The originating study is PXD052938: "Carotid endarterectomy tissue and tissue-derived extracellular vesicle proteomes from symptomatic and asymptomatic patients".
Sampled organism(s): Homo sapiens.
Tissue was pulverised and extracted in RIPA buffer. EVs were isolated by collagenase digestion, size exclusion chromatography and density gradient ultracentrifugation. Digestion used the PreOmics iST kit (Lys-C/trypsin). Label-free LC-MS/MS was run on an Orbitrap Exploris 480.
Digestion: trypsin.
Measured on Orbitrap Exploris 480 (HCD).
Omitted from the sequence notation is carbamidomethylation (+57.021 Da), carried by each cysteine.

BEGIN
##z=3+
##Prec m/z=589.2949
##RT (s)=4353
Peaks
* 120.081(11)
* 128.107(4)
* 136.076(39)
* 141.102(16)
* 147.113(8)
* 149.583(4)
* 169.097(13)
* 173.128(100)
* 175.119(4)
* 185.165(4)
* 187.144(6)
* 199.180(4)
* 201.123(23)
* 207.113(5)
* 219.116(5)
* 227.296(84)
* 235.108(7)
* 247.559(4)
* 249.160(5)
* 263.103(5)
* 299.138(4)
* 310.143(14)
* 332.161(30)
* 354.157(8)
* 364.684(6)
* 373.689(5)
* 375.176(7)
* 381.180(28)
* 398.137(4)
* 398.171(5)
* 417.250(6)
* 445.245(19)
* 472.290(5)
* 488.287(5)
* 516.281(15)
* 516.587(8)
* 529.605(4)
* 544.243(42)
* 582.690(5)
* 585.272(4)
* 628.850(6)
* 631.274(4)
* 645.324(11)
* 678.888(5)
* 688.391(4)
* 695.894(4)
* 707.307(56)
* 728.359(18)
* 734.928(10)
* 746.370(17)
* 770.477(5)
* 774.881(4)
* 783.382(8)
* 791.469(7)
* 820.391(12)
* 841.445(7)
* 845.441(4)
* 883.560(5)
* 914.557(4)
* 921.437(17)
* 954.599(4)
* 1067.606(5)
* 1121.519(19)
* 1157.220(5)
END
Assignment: SIPAYLAETLYYAM(+31.99)K (prob. 0.90)
PTMs: dioxidation on M14
Chemical formula: C82H124N16O25S
Mass error: -0.9 ppm
Protein match: Annexin A5 (ANXA5, P08758)
Taxon: Homo sapiens
Residues whose order the peaks leave open: S1-I2, P3-L6, A7-E8
Annotation:
136.076 → immonium Y
141.102 → int PA-CO
147.113 → y1
169.097 → int PA
173.128 → a2
201.123 → b2
207.113 → int AY-CO
235.108 → int AY
310.143 → y2
332.161 → int PAY
354.157 → y5^2
381.180 → y3
398.137 → int YAM(+31.99)
398.171 → int YYA
445.245 → int IPAY
516.281 → int PAYLA
544.243 → y4
645.324 → int PAYLAE
707.307 → y5
783.382 → y13^2
820.391 → y6
845.441 → b8
921.437 → y7
1121.519 → y9